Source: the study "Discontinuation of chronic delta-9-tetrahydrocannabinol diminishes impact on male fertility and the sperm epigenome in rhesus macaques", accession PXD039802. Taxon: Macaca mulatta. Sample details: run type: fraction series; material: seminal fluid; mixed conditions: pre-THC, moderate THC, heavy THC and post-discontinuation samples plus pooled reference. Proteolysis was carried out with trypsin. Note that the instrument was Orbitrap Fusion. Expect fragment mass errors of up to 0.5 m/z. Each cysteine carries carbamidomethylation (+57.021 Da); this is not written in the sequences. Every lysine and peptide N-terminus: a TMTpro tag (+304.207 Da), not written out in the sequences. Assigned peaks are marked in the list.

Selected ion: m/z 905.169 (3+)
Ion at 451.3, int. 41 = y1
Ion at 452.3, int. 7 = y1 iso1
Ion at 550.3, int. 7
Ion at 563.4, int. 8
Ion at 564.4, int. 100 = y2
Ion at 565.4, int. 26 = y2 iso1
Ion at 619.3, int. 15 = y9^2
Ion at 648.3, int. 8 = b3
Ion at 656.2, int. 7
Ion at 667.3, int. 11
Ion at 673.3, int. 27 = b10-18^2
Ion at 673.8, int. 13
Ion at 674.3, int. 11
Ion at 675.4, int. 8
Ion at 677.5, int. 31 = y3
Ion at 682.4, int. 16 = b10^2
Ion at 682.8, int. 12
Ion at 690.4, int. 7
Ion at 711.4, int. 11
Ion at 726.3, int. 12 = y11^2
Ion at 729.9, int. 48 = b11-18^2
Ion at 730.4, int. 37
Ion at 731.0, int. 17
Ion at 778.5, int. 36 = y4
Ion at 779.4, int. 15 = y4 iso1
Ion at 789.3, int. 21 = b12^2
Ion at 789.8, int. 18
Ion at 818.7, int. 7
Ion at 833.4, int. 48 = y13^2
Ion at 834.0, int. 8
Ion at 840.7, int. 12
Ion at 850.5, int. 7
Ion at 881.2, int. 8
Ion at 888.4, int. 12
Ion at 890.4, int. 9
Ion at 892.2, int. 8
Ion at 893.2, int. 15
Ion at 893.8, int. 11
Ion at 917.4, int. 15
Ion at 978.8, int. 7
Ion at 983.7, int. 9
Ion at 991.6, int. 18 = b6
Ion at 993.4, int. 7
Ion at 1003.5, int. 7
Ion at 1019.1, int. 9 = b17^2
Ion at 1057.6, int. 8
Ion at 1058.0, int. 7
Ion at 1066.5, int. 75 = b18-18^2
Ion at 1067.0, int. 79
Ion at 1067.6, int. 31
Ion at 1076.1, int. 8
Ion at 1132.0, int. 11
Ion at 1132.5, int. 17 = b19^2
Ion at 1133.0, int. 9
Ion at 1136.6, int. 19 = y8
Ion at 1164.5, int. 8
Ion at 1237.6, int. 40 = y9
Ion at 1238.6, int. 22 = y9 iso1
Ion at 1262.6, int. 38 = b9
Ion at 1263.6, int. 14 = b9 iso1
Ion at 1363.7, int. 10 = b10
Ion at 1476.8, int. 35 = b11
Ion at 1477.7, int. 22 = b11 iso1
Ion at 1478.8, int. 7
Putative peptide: MLVDDIGDVTITN[Deamidated]DGATILK
Reliability: 90%
Modifications: deamidation on N13
Elemental formula: C106[13C]14H203N23[15N]4O40S
Share of listed intensity explained: 62%
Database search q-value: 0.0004
Residues whose order the peaks leave open: M1-V3, D4-I6, D8-V9, N13-A16